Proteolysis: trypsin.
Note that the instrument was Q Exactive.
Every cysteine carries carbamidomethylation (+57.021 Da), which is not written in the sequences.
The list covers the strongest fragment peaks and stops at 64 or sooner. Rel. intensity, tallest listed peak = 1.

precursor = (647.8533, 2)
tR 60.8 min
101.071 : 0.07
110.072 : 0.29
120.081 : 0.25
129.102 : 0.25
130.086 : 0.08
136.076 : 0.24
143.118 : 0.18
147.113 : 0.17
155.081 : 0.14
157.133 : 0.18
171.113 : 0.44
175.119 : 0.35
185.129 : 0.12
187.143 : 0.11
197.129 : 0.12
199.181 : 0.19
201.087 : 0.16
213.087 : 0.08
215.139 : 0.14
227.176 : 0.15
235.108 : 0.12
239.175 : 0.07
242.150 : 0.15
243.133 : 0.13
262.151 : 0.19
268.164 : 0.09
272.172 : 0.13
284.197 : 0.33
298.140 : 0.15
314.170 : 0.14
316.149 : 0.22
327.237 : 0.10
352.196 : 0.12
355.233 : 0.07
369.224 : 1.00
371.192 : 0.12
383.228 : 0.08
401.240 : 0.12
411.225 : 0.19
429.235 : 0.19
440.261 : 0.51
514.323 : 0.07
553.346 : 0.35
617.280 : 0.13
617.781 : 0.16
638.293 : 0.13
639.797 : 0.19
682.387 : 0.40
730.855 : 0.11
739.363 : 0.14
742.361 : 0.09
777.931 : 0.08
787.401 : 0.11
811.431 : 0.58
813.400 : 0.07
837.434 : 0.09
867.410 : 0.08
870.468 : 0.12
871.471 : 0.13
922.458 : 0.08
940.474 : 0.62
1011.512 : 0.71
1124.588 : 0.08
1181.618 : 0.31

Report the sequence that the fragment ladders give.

For precursor m/z 647.8533 and charge 2+: neutral mass 1293.692 Da.

In the y series, reading runs from the C-terminus and begins at water plus a proton (19.018):
y1 175.119: +156.101 = R
y2 272.172: +97.053 = P
y3 369.224: +97.052 = P
y4 440.261: +71.037 = A
y5 553.346: +113.085 = L/I
y6 682.387: +129.041 = E
y7 811.431: +129.044 = E
y8 940.474: +129.043 = E
y9 1011.512: +71.038 = A
y10 1124.588: +113.076 = L/I
y11 1181.618: +57.030 = G
The gap from the last y ion to the whole peptide (MH+) is 113.08, which corresponds to L/I

Reading the b ions from the N-terminus, with a proton (1.007) as the start:
b2 171.113: +170.106 = maybe A + V, or G + L/I; order not shown
b3 284.197: +113.084 = L/I
b4 355.233: +71.036 = A
b 742.361: +387.128 = an unassigned stretch

The matched peptide is IGLAEEEIAPPR, calculated mass 1293.693 Da. The steps do not tell L from I, so the letters chosen there are not shown by the ladders.

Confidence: very strong
Interpreted peaks: {"175.119": "y1", "272.172": "y2", "369.224": "y3", "440.261": "y4", "553.346": "y5", "682.387": "y6", "811.431": "y7", "940.474": "y8", "1011.512": "y9", "1124.588": "y10", "1181.618": "y11", "171.113": "b2", "284.197": "b3", "355.233": "b4", "742.361": "b7", "352.196": "y3-NH3", "922.458": "y8-H2O", "837.434": "b8-H2O", "143.118": "a2", "327.237": "a4", "157.133": "int LA-CO", "185.129": "int LA", "201.087": "int AE", "215.139": "int EI-CO", "242.150": "int GLA", "243.133": "int EI", "314.170": "int LAE", "371.192": "int GLAE", "411.225": "int EIAP"}